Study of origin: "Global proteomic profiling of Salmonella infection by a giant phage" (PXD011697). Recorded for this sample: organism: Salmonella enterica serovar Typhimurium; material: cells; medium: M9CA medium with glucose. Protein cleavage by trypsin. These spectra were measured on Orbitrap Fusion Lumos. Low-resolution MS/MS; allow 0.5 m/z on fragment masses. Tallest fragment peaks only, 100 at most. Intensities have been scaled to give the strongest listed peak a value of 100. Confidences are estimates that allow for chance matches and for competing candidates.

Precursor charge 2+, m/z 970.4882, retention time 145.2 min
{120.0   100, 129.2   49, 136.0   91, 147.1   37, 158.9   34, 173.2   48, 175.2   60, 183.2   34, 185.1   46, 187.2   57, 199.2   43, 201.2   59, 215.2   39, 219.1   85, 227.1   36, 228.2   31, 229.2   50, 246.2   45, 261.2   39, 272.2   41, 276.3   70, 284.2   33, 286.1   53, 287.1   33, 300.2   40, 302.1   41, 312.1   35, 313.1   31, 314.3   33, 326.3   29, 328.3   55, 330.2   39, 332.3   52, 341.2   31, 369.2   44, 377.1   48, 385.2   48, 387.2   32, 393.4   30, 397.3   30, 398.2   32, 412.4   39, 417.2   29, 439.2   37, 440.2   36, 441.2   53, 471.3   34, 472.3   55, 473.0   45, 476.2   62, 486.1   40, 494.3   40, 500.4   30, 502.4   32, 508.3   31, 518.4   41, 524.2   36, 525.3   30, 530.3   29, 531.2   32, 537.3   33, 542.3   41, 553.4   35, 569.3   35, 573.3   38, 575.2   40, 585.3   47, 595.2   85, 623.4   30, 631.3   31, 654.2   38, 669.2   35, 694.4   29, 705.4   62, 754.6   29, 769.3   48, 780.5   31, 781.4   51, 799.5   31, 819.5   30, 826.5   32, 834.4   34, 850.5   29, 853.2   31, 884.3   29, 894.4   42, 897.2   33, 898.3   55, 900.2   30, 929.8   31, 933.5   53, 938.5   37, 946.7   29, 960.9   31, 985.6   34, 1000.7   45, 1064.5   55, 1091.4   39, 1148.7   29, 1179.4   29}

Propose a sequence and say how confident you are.
VTFQVDADGLLSVTAM(+15.99)EK - firm, 99%

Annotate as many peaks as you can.
  120.0 imm(F)
  147.1 y1
  173.2 a2
  201.2 b2
  276.3 y2
  476.2 b4
  494.3 y4
  575.2 b5
  595.2 y5
  694.4 y6
  781.4 y7
  894.4 y8
  933.5 b9
  1064.5 y10
  1179.4 y11

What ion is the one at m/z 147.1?
The peak at m/z 147.1 belongs to y1, i.e. the last residue (K), charge 1+.